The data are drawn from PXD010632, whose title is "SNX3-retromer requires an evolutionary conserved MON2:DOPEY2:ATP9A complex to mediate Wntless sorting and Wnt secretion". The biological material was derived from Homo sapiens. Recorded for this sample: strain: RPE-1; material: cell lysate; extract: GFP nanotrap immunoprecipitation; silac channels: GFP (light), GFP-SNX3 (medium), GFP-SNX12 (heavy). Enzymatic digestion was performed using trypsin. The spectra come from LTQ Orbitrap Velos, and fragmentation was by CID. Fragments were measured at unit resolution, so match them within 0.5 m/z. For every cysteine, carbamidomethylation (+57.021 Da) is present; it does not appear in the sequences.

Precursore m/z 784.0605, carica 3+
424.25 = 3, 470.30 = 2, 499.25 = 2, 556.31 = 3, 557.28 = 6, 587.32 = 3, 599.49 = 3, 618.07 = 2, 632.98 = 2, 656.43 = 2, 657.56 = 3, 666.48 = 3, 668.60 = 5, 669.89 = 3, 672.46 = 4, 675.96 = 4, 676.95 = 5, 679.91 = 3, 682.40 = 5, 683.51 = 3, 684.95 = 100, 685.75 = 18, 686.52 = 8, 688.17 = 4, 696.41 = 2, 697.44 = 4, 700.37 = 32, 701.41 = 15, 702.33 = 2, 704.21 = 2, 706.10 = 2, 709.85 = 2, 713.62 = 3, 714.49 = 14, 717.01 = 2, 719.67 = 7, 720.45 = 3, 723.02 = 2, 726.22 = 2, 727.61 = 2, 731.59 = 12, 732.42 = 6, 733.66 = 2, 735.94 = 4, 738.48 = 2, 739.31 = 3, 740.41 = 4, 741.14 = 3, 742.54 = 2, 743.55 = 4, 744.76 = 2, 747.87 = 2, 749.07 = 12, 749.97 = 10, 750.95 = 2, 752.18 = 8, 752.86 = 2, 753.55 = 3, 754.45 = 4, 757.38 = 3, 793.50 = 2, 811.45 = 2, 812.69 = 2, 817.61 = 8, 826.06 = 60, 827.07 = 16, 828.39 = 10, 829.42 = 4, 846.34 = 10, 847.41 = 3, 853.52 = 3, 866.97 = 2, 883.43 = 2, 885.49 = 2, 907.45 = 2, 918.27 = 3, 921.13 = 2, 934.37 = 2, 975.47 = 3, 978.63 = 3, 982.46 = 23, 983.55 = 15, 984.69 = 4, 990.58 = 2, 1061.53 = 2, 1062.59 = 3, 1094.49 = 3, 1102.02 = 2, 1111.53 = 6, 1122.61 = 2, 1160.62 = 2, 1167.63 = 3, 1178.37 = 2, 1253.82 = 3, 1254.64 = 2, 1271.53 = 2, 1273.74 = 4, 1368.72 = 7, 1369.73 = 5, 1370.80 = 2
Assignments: 470.30 y4; 557.28 y5 +S; 846.34 y8 +SSD; 1271.53 y12; 1368.72 y13 +P; 684.95 y13^2; 749.07 y14^2 +Q; 826.06 y16^2 +PG; 731.59 y20^3; 424.25 b4; 587.32 b5 +Y; 700.37 b6 +I; 982.46 b9 +PGQ; 752.86 b14^2; 828.39 y8-H2O; 682.40 b6-H2O; 701.41 b6 M+1; 847.41 y8 M+1; 983.55 b9 M+1; 1369.73 y13 M+1
Proposed peptide: TGK[+8.0142]EYIPGQPPLSQSSDSSPTR[+10.0083] 0.99
Modifications: a heavy SILAC label on K3 and a heavy SILAC label on R22 | Chemical formula: C87[13C]12H158N22[15N]6O37 | Calculated mass: 2349.1567 Da | Bond coverage: 10 of 21 | Source protein: Bifunctional glutamate/proline--tRNA ligase (EPRS1, P07814) | Neutral mass: 2349.160 Da | Order taken from the database: T1-G2, K3-E4, P7-G8, P11-Q14, S15-D17, S19-R22